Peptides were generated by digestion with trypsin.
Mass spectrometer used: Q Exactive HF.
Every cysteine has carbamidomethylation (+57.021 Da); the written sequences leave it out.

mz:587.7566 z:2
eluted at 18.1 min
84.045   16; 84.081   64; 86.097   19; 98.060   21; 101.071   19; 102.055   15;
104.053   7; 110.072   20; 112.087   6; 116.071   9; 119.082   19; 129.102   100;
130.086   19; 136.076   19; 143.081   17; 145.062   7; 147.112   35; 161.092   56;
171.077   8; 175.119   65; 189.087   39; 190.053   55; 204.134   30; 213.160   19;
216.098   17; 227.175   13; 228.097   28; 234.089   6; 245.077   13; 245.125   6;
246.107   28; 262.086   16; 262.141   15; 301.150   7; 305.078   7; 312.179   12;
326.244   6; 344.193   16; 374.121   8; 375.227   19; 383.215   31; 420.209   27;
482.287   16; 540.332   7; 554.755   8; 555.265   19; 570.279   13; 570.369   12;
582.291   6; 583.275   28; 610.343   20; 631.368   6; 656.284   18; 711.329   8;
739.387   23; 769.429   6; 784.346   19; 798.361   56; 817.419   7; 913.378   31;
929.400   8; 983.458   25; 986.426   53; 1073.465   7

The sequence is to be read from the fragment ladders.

The precursor's neutral mass is 1173.499 Da, given m/z 587.7566 and charge 2+.

From a start of water plus a proton (19.018), the y ions read from the C-terminal end:
y1 147.112: +128.094 = K
y2 204.134: +57.022 = G
y4 420.209: +216.075 = a gap, perhaps D + T, or E + S
y5 583.275: +163.066 = Y
y6 711.329: +128.054 = Q
y7 798.361: +87.032 = S
y8 929.400: +131.039 = M
y9 986.426: +57.026 = G
y10 1073.465: +87.039 = S
Last y ion to whole peptide (MH+): 101.04 = T

b series, read from the N-terminus, starting from a proton (1.007):
b2 189.087: +188.080 = a gap, perhaps G + M, or S + T
b3 246.107: +57.020 = G

So far the sequence reads TSGMSQY<216.075>GK, with masses in place of the unread parts.

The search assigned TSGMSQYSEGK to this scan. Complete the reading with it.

SE weighs 216.075, for the gap of 216.075.
Total: 1173.497 Da calculated, 1173.499 Da from the precursor.

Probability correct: 99%
Assigned peaks: 129.102 (y1-H2O+); 84.081 (imm. K-NH3); 798.361 (y7+); 161.092 (a2+); 986.426 (y9+); 189.087 (b2+); 147.112 (y1+); 204.134 (y2+); 246.107 (b3+); 228.097 (b3-H2O+); 583.275 (y5+); 420.209 (y4+); 130.086 (y1-NH3+); 101.071 (imm. Q); 136.076 (imm. Y); 84.045 (imm. E-H2O); 102.055 (imm. E); 929.400 (y8+); 171.077 (b2-H2O+); 711.329 (y6+); 104.053 (imm. M); 1073.465 (y10+)